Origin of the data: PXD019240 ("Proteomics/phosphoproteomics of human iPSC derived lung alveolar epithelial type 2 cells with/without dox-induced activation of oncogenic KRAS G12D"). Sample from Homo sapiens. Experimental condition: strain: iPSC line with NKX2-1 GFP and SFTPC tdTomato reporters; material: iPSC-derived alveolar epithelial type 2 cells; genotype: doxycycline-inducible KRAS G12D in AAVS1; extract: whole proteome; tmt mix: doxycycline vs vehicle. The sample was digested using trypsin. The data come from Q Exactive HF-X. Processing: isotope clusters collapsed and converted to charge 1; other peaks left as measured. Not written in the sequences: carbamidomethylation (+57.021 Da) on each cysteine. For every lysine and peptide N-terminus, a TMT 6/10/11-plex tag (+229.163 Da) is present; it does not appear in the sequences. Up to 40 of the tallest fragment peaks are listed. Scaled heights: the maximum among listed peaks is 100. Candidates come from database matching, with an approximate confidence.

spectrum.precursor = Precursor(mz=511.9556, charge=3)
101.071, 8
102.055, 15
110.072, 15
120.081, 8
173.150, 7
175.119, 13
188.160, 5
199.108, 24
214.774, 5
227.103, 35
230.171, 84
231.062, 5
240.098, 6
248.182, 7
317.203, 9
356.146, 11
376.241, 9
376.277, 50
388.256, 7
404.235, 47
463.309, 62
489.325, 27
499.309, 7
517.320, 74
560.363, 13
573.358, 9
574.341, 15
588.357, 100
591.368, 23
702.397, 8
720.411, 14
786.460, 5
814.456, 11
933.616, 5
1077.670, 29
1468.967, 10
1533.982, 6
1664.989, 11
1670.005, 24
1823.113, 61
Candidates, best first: {"SSIAPEEQSK": "99%"}
Molecular formula: C60[13C]8H114N14[15N]2O23
Calculated mass: 1532.8452 Da
Mass error: -0.1 ppm
Cleavages seen: 8 of 9
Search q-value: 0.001
Protein match: Protein lin-28 homolog B (LIN28B, Q6ZN17)
Residues: 230-239
Peak labels: 101.071 = Imm-Q; 102.055 = Imm-E; 199.108 = internal-PE-28; 227.103 = internal-PE; 230.171 = tag ion; 317.203 = b(1); 356.146 = internal-PEE; 376.241 = a(2); 376.277 = y(1); 404.235 = b(2); 463.309 = y(2); 489.325 = a(3); 499.309 = b(3)-18; 517.320 = b(3); 560.363 = a(4); 573.358 = y(3)-18; 574.341 = y(3)-17; 588.357 = b(4); 591.368 = y(3); 702.397 = y(4)-18; 720.411 = y(4); 786.460 = a(6); 814.456 = b(6)